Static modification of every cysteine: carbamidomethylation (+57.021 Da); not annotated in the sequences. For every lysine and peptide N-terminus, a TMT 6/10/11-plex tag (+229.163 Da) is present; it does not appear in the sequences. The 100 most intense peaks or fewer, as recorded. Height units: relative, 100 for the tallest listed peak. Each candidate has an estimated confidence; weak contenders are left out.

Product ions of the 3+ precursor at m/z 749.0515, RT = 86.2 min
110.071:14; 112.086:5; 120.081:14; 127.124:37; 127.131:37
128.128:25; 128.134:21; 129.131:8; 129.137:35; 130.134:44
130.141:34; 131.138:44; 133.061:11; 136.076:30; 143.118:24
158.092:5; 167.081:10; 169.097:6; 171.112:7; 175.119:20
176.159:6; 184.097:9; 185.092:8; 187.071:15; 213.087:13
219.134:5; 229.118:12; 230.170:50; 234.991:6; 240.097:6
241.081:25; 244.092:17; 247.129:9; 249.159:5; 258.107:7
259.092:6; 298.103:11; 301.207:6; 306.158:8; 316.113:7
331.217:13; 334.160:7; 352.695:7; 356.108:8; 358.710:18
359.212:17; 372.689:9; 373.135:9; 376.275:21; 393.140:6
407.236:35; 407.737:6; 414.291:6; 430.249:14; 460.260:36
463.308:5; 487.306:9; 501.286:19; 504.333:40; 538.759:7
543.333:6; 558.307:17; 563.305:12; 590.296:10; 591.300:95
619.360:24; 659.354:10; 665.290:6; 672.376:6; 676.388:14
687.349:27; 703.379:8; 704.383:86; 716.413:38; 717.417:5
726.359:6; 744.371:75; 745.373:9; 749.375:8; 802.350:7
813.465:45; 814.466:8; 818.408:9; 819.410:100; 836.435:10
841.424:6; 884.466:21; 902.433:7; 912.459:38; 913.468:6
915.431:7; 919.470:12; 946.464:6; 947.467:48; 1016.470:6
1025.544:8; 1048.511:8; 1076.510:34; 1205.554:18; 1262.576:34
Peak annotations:
127.124,reporter
127.131,reporter
128.128,reporter
128.134,reporter
129.131,reporter
129.137,reporter
130.134,reporter
130.141,reporter
131.138,reporter
136.076,Y immonium
230.170,cleaved tag
240.097,internal AGE-H2O
244.092,internal GEG
258.107,internal AGE
331.217,a1
358.710,y4++
376.275,y1
407.236,y5++
407.737,y5++ 13C
430.249,b2
487.306,y2-NH3
501.286,b3
504.333,y2
558.307,b4
619.360,y3
659.354,a5
687.349,b5
716.413,y4
717.417,y4 13C
726.359,b6-H2O
744.371,b6
745.373,b6 13C
813.465,y5
814.466,y5 13C
841.424,b7
884.466,a8
912.459,b8
913.468,b8 13C
1025.544,b9
Peptide call: EAAGEGPALYEDPPDQK
Confidence: 99%
Elemental formula: C93[13C]8H155N21[15N]2O34 | Cleavages seen: 13 of 16 | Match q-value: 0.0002 | Protein match: DNA repair nuclease/redox regulator APEX1 (APEX1, P27695) | Organism: Homo sapiens | Residues the ladder does not order: E1-A2, Y10-D12

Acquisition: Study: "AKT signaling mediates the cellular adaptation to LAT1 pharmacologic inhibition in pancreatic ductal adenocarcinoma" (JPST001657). This one is from Homo sapiens. Sample conditions: strain: MIA PaCa-2; material: cells. Digest: trypsin. What were the spectra measured on? Q Exactive.